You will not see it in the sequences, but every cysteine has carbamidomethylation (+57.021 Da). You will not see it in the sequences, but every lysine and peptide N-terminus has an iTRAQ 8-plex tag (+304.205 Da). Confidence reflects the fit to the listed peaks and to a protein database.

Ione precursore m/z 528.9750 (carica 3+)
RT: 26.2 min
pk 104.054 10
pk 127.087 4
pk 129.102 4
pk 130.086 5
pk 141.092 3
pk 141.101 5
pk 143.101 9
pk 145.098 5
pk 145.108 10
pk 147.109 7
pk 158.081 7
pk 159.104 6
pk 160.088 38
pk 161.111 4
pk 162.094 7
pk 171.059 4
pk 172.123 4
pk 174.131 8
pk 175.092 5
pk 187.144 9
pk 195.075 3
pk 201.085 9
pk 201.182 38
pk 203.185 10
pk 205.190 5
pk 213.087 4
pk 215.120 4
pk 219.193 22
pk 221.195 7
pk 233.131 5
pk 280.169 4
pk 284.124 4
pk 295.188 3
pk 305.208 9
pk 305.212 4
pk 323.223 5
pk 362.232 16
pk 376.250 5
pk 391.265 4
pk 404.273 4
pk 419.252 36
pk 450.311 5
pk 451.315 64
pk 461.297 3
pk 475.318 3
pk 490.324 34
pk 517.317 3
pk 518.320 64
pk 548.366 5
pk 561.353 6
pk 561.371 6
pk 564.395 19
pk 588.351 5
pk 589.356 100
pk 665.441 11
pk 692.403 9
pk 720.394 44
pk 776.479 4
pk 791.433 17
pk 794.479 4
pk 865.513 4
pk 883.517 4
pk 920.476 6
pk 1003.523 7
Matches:
- GGVAMAETLK - 99%
PTMs: only the fixed ones; Precursor mass error: -8.5 ppm; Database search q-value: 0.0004; Species: Mus musculus; Precursor neutral mass: 1583.903 Da; Residues the ladder does not order: none
Labelled peaks: immonium M = 104.05 | internal AE = 201.09 | tag ion = 305.21 | b1 = 362.23 | a2 = 391.27 | b2 = 419.25 | y1 = 451.32 | a3 = 490.32 | b3 = 518.32 | y2 = 564.40 | b4 = 589.36 | y3 = 665.44 | a5 = 692.40 | b5 = 720.39 | y4-18 = 776.48 | b6 = 791.43 | y4 = 794.48 | y5 = 865.51 | b7 = 920.48 | b8-18 = 1003.52

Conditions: Sample origin: Mus musculus. The enzyme used for digestion was trypsin. Analysis was carried out on TripleTOF 5600.